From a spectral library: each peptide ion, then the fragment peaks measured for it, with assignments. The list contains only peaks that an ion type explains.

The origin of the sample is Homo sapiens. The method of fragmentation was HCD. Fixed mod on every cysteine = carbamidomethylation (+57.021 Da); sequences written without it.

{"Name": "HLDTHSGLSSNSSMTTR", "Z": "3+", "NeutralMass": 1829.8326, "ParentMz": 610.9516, "masses": [1227.573, 1140.531, 970.422, 953.389, 883.389, 861.417, 847.392, 838.397, 796.362, 790.847, 781.842, 779.336, 748.338, 733.341, 691.311, 682.319, 673.808, 653.786, 618.776, 605.284, 604.944, 604.285, 595.285, 586.271, 576.291, 575.267, 509.243, 508.254, 476.710, 474.731, 467.223, 465.723, 449.212, 431.214, 377.215, 374.672, 365.667, 348.166, 346.161, 337.156, 326.146, 302.645, 276.167, 251.150, 239.115, 223.155, 175.119, 110.072], "heights": [266, 254, 999, 124, 509, 68, 186, 61, 410, 52, 69, 52, 124, 153, 52, 513, 59, 39, 42, 494, 265, 75, 373, 40, 80, 138, 63, 189, 38, 160, 142, 241, 72, 417, 74, 789, 576, 62, 374, 134, 32, 254, 65, 352, 34, 258, 69, 696], "ann": ["y12", "y11", "y9", "y9-17", "y8", "b8", "y16^2", "y16-18^2", "y7", "y15^2", "y15-18^2", "y7-17", "b7", "y14^2", "b6", "y6", "y13-18^2", "b13-17^2", "b12^2", "precursor-18^3+i", "precursor-18^3", "b5", "y5", "b5-18", "a5", "b11^2", "b10-18^2", "y4", "y9-18^2", "b9^2", "b4", "b9-18^2", "b4-18", "b8^2", "y3", "b7^2", "b7-18^2", "b3-18", "b6^2", "b6-18^2", "int THS", "b5^2", "y2", "b2", "int TH", "a2", "y1", "imm. H"]}
Estimated probability: 0.99

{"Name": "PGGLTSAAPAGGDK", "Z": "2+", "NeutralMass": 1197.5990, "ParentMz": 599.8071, "masses": [1101.552, 1044.530, 874.425, 773.380, 686.346, 615.307, 590.800, 544.271, 447.219, 408.224, 398.166, 376.182, 325.186, 297.191, 262.138, 226.118, 212.103, 155.081, 147.113], "heights": [391, 232, 999, 797, 334, 336, 215, 960, 87, 132, 105, 134, 347, 795, 75, 51, 907, 248, 72], "ann": ["y13", "y12", "y10", "y9", "y8", "y7", "precursor-18^2", "y6", "y5", "b5-18", "int PAGGD", "y4", "b4", "a4", "y2", "int PAG", "b3", "b2", "y1"]}
Estimated probability: 0.99

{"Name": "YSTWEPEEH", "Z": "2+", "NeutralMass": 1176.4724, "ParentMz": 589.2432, "masses": [826.344, 640.253, 622.248, 511.214, 356.145, 334.138, 316.132, 288.133, 285.120, 267.107, 260.141, 251.103, 233.092, 223.108, 156.077, 136.076, 110.072], "heights": [95, 65, 356, 999, 127, 69, 64, 80, 96, 92, 58, 64, 58, 293, 389, 533, 94], "ann": ["y6", "y5", "y5-18", "y4", "int EPE", "b3-18", "int WE", "int TW", "y2", "y2-18", "int TW-28", "b2", "b2-18", "a2", "y1", "imm. Y", "imm. H"]}
Estimated probability: 0.99